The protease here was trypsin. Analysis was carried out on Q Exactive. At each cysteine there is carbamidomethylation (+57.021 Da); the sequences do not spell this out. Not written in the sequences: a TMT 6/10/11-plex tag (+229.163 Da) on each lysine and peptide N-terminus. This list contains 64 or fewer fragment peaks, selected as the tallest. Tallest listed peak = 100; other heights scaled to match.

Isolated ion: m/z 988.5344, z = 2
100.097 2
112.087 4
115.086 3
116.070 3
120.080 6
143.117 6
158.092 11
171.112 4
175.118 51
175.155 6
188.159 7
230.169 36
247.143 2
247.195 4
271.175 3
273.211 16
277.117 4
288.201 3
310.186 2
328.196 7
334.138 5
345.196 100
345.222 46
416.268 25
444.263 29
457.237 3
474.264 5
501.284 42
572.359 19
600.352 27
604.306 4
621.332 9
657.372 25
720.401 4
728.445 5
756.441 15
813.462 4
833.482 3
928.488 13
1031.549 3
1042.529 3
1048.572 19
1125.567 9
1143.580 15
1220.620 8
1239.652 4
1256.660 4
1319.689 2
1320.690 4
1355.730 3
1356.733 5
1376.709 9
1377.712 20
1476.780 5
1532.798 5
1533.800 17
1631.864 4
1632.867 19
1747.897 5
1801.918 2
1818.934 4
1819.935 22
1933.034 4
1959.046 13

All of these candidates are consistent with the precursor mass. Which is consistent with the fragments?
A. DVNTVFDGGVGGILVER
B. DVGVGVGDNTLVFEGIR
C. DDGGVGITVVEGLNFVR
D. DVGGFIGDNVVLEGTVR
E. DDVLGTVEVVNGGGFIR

(B)
Matched b and y ion counts: 6 for A, 24 for B, 4 for C, 7 for D and 5 for E.

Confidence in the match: 99%
Peak identities: 175.118 = y1 | 288.201 = y2 | 345.222 = y3 | 474.264 = y4 | 621.332 = y5 | 720.401 = y6 | 833.482 = y7 | 1048.572 = y9 | 1220.620 = y11 | 1319.689 = y12 | 1376.709 = y13 | 1532.798 = y15 | 345.196 = b1 | 444.263 = b2 | 501.284 = b3 | 600.352 = b4 | 657.372 = b5 | 756.441 = b6 | 813.462 = b7 | 928.488 = b8 | 1042.529 = b9 | 1143.580 = b10 | 1256.660 = b11 | 1355.730 = b12 | 158.092 = y1-NH3 | 271.175 = y2-NH3 | 328.196 = y3-NH3 | 457.237 = y4-NH3 | 604.306 = y5-NH3 | 1031.549 = y9-NH3 | 1125.567 = b10-H2O | 416.268 = a2 | 572.359 = a4 | 728.445 = a6 | 143.117 = internal-GI-CO | 171.112 = internal-GI | 247.143 = internal-VF | 277.117 = internal-FE | 334.138 = internal-FEG | 112.087 = R-NH3 immonium | 120.080 = F immonium | 230.169 = cleaved tag